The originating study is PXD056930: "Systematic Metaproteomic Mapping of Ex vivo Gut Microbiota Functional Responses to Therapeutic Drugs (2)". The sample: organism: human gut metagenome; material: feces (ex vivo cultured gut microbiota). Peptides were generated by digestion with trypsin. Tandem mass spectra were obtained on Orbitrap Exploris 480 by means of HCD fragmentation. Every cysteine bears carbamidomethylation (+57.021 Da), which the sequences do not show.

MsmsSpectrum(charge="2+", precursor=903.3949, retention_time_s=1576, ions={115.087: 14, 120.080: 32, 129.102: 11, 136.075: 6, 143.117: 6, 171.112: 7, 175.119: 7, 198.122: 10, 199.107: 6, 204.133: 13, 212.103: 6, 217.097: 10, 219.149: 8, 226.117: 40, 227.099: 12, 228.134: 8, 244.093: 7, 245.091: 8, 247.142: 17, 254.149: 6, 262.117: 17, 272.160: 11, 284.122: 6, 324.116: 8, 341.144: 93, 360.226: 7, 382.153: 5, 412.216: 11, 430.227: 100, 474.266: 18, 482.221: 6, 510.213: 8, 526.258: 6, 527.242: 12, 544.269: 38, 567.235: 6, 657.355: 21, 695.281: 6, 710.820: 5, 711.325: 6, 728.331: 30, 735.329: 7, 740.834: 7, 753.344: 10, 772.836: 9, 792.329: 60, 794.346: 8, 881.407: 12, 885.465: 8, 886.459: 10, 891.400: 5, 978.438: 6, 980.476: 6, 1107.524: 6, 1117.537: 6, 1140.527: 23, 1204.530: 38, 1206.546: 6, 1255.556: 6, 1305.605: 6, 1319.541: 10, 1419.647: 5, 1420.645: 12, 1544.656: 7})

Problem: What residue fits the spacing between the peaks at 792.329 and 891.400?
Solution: With a residue mass of 99.068, valine (V) matches the gap of 99.071.

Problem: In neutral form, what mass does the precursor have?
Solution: The neutral mass is 1804.775 Da, from (m/z − 1.00728) × 2.

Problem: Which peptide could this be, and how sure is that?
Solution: FNPQDPESVPHM(+15.99)QTY
Match confidence: 95%

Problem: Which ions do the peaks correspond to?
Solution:
695.28 → y5
792.33 → y6
891.40 → y7
978.44 → y8
1204.53 → y10
1319.54 → y11
1544.66 → y13
772.84 → y13 2+
262.12 → b2
728.33 → y6-CH4SO
1140.53 → y10-CH4SO
1255.56 → y11-CH4SO
740.83 → y13-CH4SO 2+
245.09 → b2-NH3
341.14 → int(PQD)
382.15 → int(PHM(+15.99))
510.21 → int(PHM(+15.99)Q)
567.24 → int(PQDPE)
120.08 → imm(F)
136.08 → imm(Y)

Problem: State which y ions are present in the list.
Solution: y5, y6, y7, y8, y10, y11 and y13.

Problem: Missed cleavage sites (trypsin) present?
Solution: None.

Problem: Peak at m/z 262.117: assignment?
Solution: m/z 262.117 is labelled b2, which refers to the first 2 residues (FN), charge 1+.